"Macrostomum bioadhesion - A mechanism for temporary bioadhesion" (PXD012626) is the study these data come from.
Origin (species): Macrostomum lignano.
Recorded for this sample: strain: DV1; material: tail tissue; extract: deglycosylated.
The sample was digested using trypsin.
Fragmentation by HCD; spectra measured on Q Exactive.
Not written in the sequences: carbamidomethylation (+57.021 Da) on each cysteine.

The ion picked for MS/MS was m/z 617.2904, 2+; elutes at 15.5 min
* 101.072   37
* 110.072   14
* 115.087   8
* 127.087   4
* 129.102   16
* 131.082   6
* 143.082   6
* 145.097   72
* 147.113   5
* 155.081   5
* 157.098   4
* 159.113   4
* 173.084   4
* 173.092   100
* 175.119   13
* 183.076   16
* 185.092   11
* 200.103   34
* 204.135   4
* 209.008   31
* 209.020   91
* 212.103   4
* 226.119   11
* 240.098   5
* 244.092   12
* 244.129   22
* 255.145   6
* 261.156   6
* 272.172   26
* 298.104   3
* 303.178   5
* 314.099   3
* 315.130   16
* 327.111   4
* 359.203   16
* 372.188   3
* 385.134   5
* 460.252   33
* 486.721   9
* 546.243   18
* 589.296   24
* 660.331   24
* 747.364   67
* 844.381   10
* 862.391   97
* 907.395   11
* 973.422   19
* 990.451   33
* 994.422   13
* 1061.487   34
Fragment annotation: 173.092 is b2+, 862.391 is y8+, 145.097 is a2+, 747.364 is y7+, 101.072 is imm. Q, 200.103 is internal AQ, 1061.487 is y10+, 990.451 is y9+, 460.252 is y4+, 272.172 is y2+, 660.331 is y6+, 589.296 is y5+, 244.129 is b3+, 973.422 is y9-NH3+, 359.203 is y3+, 315.130 is internal AQD, 175.119 is y1+, 244.092 is internal QD, 226.119 is b3-H2O+, 185.092 is internal SP, 844.381 is y8-H2O+, 486.721 is y9-H2O++, 115.087 is internal AA-CO, 255.145 is y2-NH3+, 143.082 is internal AA, 155.081 is b2-H2O+, 157.098 is internal SP-CO, 372.188 is b4+
Potential peptides:
1. TAAQDSAETSPR: 0.99
Modifications: none; Elemental formula: C48H80N16O22; Mass error: +2.4 ppm; Matched intensity: 73%; Bonds covered: 10 of 11; Source protein: EF-hand domain-containing protein (BOX15_Mlig034209g1, A0A267FQU0); Residues: 77-88; Protein's organism: Macrostomum lignano; Neutral mass: 1232.566 Da; Order not shown by the fragments: T1-A2